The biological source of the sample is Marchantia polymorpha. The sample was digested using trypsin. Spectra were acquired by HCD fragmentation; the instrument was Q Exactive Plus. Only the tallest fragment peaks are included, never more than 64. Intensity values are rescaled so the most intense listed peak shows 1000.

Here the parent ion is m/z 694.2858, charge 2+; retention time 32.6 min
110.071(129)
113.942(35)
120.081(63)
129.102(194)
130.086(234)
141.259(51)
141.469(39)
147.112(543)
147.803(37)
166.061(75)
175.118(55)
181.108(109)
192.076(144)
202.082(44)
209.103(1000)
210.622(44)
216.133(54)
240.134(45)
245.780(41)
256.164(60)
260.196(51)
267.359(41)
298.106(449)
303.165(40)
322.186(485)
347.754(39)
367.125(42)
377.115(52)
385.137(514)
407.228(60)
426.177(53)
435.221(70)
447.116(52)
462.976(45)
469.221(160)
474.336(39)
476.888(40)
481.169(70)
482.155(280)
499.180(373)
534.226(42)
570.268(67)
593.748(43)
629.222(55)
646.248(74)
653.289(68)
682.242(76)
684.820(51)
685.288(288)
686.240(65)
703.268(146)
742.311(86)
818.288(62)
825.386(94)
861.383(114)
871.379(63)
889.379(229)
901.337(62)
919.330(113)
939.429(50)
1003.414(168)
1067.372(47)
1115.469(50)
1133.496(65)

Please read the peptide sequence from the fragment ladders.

Precursor m/z 694.2858 at 2+ works out to 1386.557 Da neutral mass.

Starting from water plus a proton (19.018), the y series reads from the C-terminus:
y1 147.112: +128.094 = K
y2 298.106: +150.994 = C(+47.98)
y3 385.137: +87.031 = S
y4 499.180: +114.043 = N
y5 646.248: +147.068 = F
y6 703.268: +57.020 = G
y7 818.288: +115.020 = D
y8 919.330: +101.042 = T
Last y ion to MH+: 468.23 = an unread stretch

b-ion series, N-terminus onward, starting at 1.007 (a proton):
b2 209.103: +208.096 = a gap that may be A + H (this step gives no order)
b3 322.186: +113.083 = L/I
b4 469.221: +147.035 = M(+15.99)
b5 570.268: +101.047 = T
b6 685.288: +115.020 = D
b7 742.311: +57.023 = G
b8 889.379: +147.068 = F
b9 1003.414: +114.035 = N
From the final b ion to the whole peptide (MH+ minus water): 366.14 = an unread stretch

Reading, N- to C-terminus: <gap 208.096>LM[+15.9949]TDGFNSC[+47.9847]K (unresolved stretches are given as masses). L is written for L/I.

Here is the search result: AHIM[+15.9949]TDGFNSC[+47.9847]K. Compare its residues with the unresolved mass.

The gap of 208.096 is AH, calculated 208.096.
Whole peptide: calculated 1386.554 Da, measured 1386.557.

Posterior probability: 0.90
Fragment assignments: 147.112: y(1), 298.106: y(2), 385.137: y(3), 499.180: y(4), 646.248: y(5), 703.268: y(6), 818.288: y(7), 919.330: y(8), 209.103: b(2), 322.186: b(3), 469.221: b(4), 570.268: b(5), 685.288: b(6), 742.311: b(7), 889.379: b(8), 1003.414: b(9), 129.102: y(1)-H2O, 130.086: y(1)-NH3, 367.125: y(3)-H2O, 481.169: y(4)-H2O, 482.155: y(4)-NH3, 629.222: y(5)-NH3, 686.240: y(6)-NH3, 901.337: y(8)-H2O, 1115.469: y(10)-CH4SO, 825.386: b(8)-CH4SO, 871.379: b(8)-H2O, 939.429: b(9)-CH4SO, 181.108: a(2), 861.383: a(8), 202.082: int. NS, 110.071: H immonium, 120.081: F immonium